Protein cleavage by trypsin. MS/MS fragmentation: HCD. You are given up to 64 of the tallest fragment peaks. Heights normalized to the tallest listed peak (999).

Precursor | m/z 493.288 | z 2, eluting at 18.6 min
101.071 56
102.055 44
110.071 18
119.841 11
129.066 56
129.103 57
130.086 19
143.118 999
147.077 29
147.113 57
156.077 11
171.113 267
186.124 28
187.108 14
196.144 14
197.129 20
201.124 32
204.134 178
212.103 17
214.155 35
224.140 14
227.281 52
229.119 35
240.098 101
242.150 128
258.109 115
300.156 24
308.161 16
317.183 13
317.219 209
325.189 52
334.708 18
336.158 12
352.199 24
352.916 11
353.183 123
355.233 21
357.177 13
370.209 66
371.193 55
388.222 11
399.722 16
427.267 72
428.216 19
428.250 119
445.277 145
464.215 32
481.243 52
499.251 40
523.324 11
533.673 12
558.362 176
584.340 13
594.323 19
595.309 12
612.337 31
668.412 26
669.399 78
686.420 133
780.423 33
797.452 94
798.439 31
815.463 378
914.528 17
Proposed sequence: AVEQIQLGK 99%
Chemical formula: C43H76N12O14
Bonds covered: 8 of 8
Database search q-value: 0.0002
Termini: one end was not made by the enzyme
Residues whose order the peaks leave open: none
Fragment matches:
| m/z | ion |
|---|---|
| 101.071 | immonium Q |
| 102.055 | immonium E |
| 129.103 | y1-H2O |
| 130.086 | y1-NH3 |
| 143.118 | a2 |
| 147.113 | y1 |
| 171.113 | b2 |
| 186.124 | y2-H2O |
| 187.108 | y2-NH3 |
| 201.124 | int. VE-CO |
| 204.134 | y2 |
| 214.155 | int. QI-CO |
| 229.119 | int. VE |
| 240.098 | int. EQ-H2O |
| 242.150 | int. QI |
| 258.109 | int. EQ |
| 300.156 | b3 |
| 317.219 | y3 |
| 353.183 | int. EQI-H2O |
| 355.233 | int. IQL |
| 357.177 | int. VEQ |
| 370.209 | int. QIQ |
| 371.193 | int. EQI |
| 399.722 | y7-NH3(2+) |
| 427.267 | y4-H2O |
| 428.216 | b4 |
| 428.250 | y4-NH3 |
| 445.277 | y4 |
| 499.251 | int. EQIQ |
| 558.362 | y5 |
| 669.399 | y6-NH3 |
| 686.420 | y6 |
| 797.452 | y7-H2O |
| 798.439 | y7-NH3 |
| 815.463 | y7 |
| 914.528 | y8 |